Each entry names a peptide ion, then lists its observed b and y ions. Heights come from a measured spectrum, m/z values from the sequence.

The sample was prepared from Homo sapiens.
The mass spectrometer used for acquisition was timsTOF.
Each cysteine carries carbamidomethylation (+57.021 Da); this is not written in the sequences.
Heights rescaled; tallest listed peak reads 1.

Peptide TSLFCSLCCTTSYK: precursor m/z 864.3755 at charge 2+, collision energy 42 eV
302.171 ... 0.64 = b3, 310.176 ... 0.51 = y2, 397.208 ... 0.52 = y3, 449.239 ... 0.44 = b4, 498.256 ... 1.00 = y4,
599.304 ... 0.71 = y5, 609.270 ... 0.73 = b5, 696.302 ... 0.44 = b6, 759.334 ... 0.46 = y6, 809.386 ... 0.47 = b7,
919.365 ... 0.43 = y7, 969.417 ... 0.81 = b8, 1032.449 ... 0.81 = y8, 1119.481 ... 0.56 = y9, 1279.512 ... 0.18 = y10,
1426.580 ... 0.44 = y11

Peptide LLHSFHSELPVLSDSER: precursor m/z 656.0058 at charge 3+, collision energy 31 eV
364.234 ... 0.23 = b3, 368.200 ... 0.41 = b6(2+), 391.194 ... 0.19 = y3, 411.716 ... 0.43 = b7(2+), 451.266 ... 0.20 = b4,
451.733 ... 0.63 = y8(2+), 476.238 ... 0.72 = b8(2+), 506.221 ... 0.36 = y4, 508.275 ... 0.53 = y9(2+), 532.780 ... 0.65 = b9(2+),
581.306 ... 0.26 = b10(2+), 593.253 ... 0.44 = y5, 598.335 ... 0.12 = b5, 630.840 ... 0.36 = b11(2+), 706.337 ... 0.30 = y6,
735.394 ... 0.08 = b6, 801.892 ... 0.32 = y14(2+), 805.405 ... 0.41 = y7, 822.426 ... 0.12 = b7, 870.421 ... 0.14 = y15(2+),
902.458 ... 1.00 = y8, 951.468 ... 0.25 = b8, 1015.542 ... 0.26 = y9, 1064.552 ... 0.19 = b9, 1144.584 ... 0.23 = y10,
1231.616 ... 0.17 = y11

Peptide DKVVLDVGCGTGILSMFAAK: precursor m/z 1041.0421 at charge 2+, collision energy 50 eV
289.187 ... 0.62 = y3, 343.198 ... 0.39 = b3, 442.266 ... 0.18 = b4, 555.350 ... 1.00 = b5, 567.296 ... 0.10 = y5,
670.377 ... 0.56 = b6, 769.445 ... 0.55 = b7, 826.467 ... 0.56 = b8, 986.498 ... 0.67 = b9, 1312.639 ... 0.62 = y13,
1314.672 ... 0.31 = b13

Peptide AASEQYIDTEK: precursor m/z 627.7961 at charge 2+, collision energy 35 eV
276.155 ... 0.44 = y2, 377.203 ... 1.00 = y3, 492.230 ... 0.43 = y4, 605.314 ... 0.32 = y5, 763.362 ... 0.50 = b7,
768.377 ... 0.39 = y6, 896.436 ... 0.49 = y7, 1025.479 ... 0.46 = y8, 1112.511 ... 0.24 = y9

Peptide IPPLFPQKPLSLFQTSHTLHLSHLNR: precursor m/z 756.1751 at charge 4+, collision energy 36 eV
211.144 ... 0.57 = b2, 289.162 ... 0.25 = y2, 308.197 ... 0.36 = b3, 402.246 ... 0.25 = y3, 421.281 ... 0.60 = b4,
438.744 ... 0.23 = y7(2+), 495.286 ... 0.40 = y8(2+), 509.808 ... 0.52 = b9(2+), 539.305 ... 0.44 = y4, 545.809 ... 0.40 = y9(2+),
568.349 ... 0.66 = b5, 609.866 ... 0.65 = b11(2+), 614.339 ... 0.43 = y10(2+), 626.337 ... 0.65 = y5, 657.855 ... 0.25 = y11(2+),
708.379 ... 1.00 = y12(2+), 739.421 ... 0.45 = y6, 772.408 ... 0.73 = y13(2+), 793.461 ... 0.28 = b7, 845.942 ... 0.52 = y14(2+),
876.480 ... 0.55 = y7, 902.484 ... 0.73 = y15(2+), 921.556 ... 0.30 = b8, 946.000 ... 0.55 = y16(2+), 989.564 ... 0.29 = y8,
1002.542 ... 0.39 = y17(2+), 1017.065 ... 0.62 = b18(2+), 1051.069 ... 0.84 = y18(2+), 1073.607 ... 0.29 = b19(2+), 1090.612 ... 0.36 = y9,
1115.116 ... 0.06 = y19(2+), 1179.146 ... 0.40 = y20(2+), 1227.671 ... 0.29 = y10, 1227.672 ... 0.39 = y21(2+), 1314.703 ... 0.28 = y11,
1415.750 ... 0.20 = y12

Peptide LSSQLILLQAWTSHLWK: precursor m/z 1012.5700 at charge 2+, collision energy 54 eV
333.192 ... 0.69 = y2, 416.214 ... 0.76 = b4, 446.276 ... 1.00 = y3, 529.298 ... 0.57 = b5, 583.335 ... 0.39 = y4,
642.382 ... 0.65 = b6, 670.367 ... 0.76 = y5, 755.466 ... 0.42 = b7, 771.415 ... 0.12 = y6, 868.550 ... 0.51 = b8,
957.494 ... 0.35 = y7, 996.609 ... 0.37 = b9, 1028.531 ... 0.29 = y8, 1156.590 ... 0.30 = y9, 1253.725 ... 0.30 = b11,
1269.674 ... 0.34 = y10, 1382.758 ... 0.53 = y11

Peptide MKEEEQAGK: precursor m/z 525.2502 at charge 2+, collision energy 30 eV
389.185 ... 0.84 = b3, 403.230 ... 0.97 = y4, 518.228 ... 0.12 = b4, 532.273 ... 1.00 = y5, 647.271 ... 0.86 = b5,
661.315 ... 0.70 = y6, 790.358 ... 0.74 = y7, 846.366 ... 0.62 = b7, 918.453 ... 0.50 = y8

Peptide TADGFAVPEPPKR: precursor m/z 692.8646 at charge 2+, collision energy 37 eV
492.209 ... 0.38 = b5, 497.319 ... 0.58 = y4, 563.246 ... 0.10 = b6, 626.362 ... 0.10 = y5, 662.314 ... 0.28 = b7,
723.415 ... 1.00 = y6, 759.367 ... 0.25 = b8, 822.483 ... 0.13 = y7, 893.520 ... 0.39 = y8, 1097.610 ... 0.06 = y10,
1212.637 ... 0.10 = y11

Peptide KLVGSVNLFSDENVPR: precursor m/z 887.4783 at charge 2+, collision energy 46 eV
272.172 ... 0.46 = y2, 341.255 ... 0.94 = b3, 485.283 ... 0.65 = y4, 614.326 ... 0.77 = y5, 811.504 ... 0.24 = b8,
816.385 ... 0.45 = y7, 963.453 ... 0.29 = y8, 1160.631 ... 0.26 = b11, 1190.580 ... 0.24 = y10, 1289.648 ... 0.50 = y11,
1289.674 ... 1.00 = b12

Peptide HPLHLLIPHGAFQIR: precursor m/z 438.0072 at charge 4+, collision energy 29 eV
235.119 ... 0.70 = b2, 348.203 ... 0.32 = b3, 356.219 ... 0.44 = b6(2+), 414.727 ... 0.47 = y7(2+), 461.287 ... 0.58 = b8(2+),
463.254 ... 1.00 = y8(2+), 485.262 ... 0.32 = b4, 563.330 ... 0.56 = y4, 598.346 ... 0.28 = b5, 632.880 ... 0.33 = y11(2+),
634.367 ... 0.33 = y5, 691.389 ... 0.26 = y6, 711.430 ... 0.38 = b6, 824.514 ... 0.35 = b7, 828.448 ... 0.55 = y7,
925.500 ... 0.27 = y8

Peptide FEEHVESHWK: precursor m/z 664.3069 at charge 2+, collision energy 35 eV
406.161 ... 0.52 = b3, 543.220 ... 0.93 = b4, 557.283 ... 0.52 = y4, 642.288 ... 0.61 = b5, 686.326 ... 0.78 = y5,
771.331 ... 1.00 = b6, 785.394 ... 0.48 = y6, 858.363 ... 0.52 = b7, 922.453 ... 0.27 = y7, 995.422 ... 0.54 = b8,
1051.496 ... 0.90 = y8, 1181.501 ... 0.70 = b9

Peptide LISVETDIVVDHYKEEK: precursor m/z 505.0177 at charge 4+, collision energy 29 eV
405.198 ... 0.40 = y3, 417.211 ... 0.65 = y6(2+), 474.725 ... 0.48 = y7(2+), 524.259 ... 0.58 = y8(2+), 533.293 ... 0.37 = y4,
542.318 ... 0.16 = b5, 573.793 ... 0.53 = y9(2+), 630.335 ... 0.46 = y10(2+), 687.849 ... 0.46 = y11(2+), 696.356 ... 0.23 = y5,
738.372 ... 0.98 = y12(2+), 802.894 ... 1.00 = y13(2+), 833.415 ... 0.07 = y6, 871.454 ... 0.07 = b15(2+), 948.442 ... 0.30 = y7,
1047.510 ... 0.25 = y8, 1146.579 ... 0.47 = y9

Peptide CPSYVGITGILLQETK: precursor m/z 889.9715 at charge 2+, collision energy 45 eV
345.123 ... 1.00 = b3, 505.262 ... 0.58 = y4, 508.186 ... 0.63 = b4, 607.254 ... 0.22 = b5, 618.346 ... 0.20 = y5,
664.276 ... 0.32 = b6, 731.430 ... 0.45 = y6, 777.360 ... 0.87 = b7, 844.514 ... 0.19 = y7, 878.408 ... 0.74 = b8,
901.535 ... 0.12 = y8, 935.429 ... 0.51 = b9, 1002.583 ... 0.65 = y9, 1048.513 ... 0.77 = b10, 1115.667 ... 0.61 = y10,
1172.688 ... 0.75 = y11, 1271.757 ... 0.25 = y12

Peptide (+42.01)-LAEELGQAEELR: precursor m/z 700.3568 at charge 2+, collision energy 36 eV
485.224 ... 0.45 = b4, 598.308 ... 0.50 = b5, 745.384 ... 0.35 = y6, 802.405 ... 1.00 = y7, 915.489 ... 0.23 = y8,
1044.532 ... 0.84 = y9, 1173.575 ... 0.46 = y10